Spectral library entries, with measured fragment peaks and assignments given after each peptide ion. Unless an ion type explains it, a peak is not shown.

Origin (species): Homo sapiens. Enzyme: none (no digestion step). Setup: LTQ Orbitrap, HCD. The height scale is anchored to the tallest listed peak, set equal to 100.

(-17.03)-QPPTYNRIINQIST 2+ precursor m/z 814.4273
136.08/41 <imm. Y>
181.10/31 <a_2>
189.09/18 <y_2-H2O>
199.11/21 <internal PT>
201.12/27 <internal IS>
209.09/17 <b_2>
243.11/38 <internal NQ>
356.19/28 <internal INQ>
389.18/15 <b_4-H2O>
544.27/15 <y_5-H2O>
654.83/40 <b_11++>
840.40/34 <b_7>
925.48/16 <a_8>
953.48/50 <b_8>
1038.57/26 <a_9>
1058.59/16 <y_9>
1066.56/94 <b_9>
1180.61/60 <b_10>
1280.67/39 <a_11>
1308.66/100 <b_11>
1393.75/20 <a_12>
1421.75/23 <b_12>
Assignment confidence: 99%

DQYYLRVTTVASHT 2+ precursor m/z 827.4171
110.07/92 <imm. H>
136.08/17 <imm. Y>
197.10/10 <internal SH-CO>
225.10/18 <internal SH>
239.11/29 <y_2-H2O>
244.09/23 <b_2>
257.12/47 <y_2>
326.14/19 <y_3-H2O>
344.15/21 <y_3>
407.15/8 <b_3>
415.19/17 <y_4>
561.78/8 <b_9-H2O++>
758.87/11 <b_13-H2O++>
760.90/10 <y_13-H2O++>
767.88/13 <b_13++>
769.90/13 <y_13++>
818.41/71 <p-H2O++>
938.47/7 <b_7>
1039.52/10 <b_8>
1140.57/15 <b_9>
1211.64/18 <a_10>
1239.63/29 <b_10>
1247.66/8 <y_11>
1282.67/27 <a_11>
1310.67/44 <b_11>
1369.70/25 <a_12>
1379.69/32 <b_12-H2O>
1397.70/100 <b_12>
Assignment confidence: 99%